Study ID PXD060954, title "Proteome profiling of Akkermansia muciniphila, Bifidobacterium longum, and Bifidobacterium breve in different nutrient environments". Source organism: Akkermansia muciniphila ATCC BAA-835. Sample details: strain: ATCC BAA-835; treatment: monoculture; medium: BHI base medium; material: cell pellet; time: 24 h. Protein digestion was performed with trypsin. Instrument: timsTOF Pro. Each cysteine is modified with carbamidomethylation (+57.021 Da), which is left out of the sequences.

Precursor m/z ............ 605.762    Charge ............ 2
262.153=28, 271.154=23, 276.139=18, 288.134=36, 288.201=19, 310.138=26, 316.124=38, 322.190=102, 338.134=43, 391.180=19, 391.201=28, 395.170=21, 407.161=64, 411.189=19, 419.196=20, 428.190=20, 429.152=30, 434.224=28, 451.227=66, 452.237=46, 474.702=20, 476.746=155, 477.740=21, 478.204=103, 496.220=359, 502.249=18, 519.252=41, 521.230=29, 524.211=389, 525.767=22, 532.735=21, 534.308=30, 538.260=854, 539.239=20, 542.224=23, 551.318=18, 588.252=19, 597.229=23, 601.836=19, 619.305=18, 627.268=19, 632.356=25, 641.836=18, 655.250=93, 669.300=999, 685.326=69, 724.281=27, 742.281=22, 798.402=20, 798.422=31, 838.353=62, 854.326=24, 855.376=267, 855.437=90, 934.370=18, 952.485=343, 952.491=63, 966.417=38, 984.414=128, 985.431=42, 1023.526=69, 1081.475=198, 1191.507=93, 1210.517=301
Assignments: 322.190 is y2 +FR, 451.227 is y3 +E, 538.260 is y4 +S, 669.300 is y5 +M, 855.376 is y6 +W, 428.190 is y6++, 984.414 is y7 +E, 1081.475 is y8 +P, 542.224 is b4, 521.230 is y4-NH3, 838.353 is y6-NH3, 419.196 is y6-H2O++, 966.417 is y7-H2O, 532.735 is y8-NH3++, 338.134 is b3-H2O, 524.211 is b4-H2O, 655.250 is b5-H2O, 742.281 is b6-H2O, 1210.517 is prec
Likeliest peptide: EPEWMSEFR
How sure: firm, 99%
Competing matches: none found
Modified residues: none; Chemical formula: C54H75N13O17S; Theoretical neutral mass: 1209.5125 Da; Intensity explained: 62%; Bonds covered: 7 of 8; Source protein: YfhO family protein (Amuc_0490, B2UNV8); Residues: 525-533; Taxon: Akkermansia muciniphila; Order not shown by the fragments: F8-R9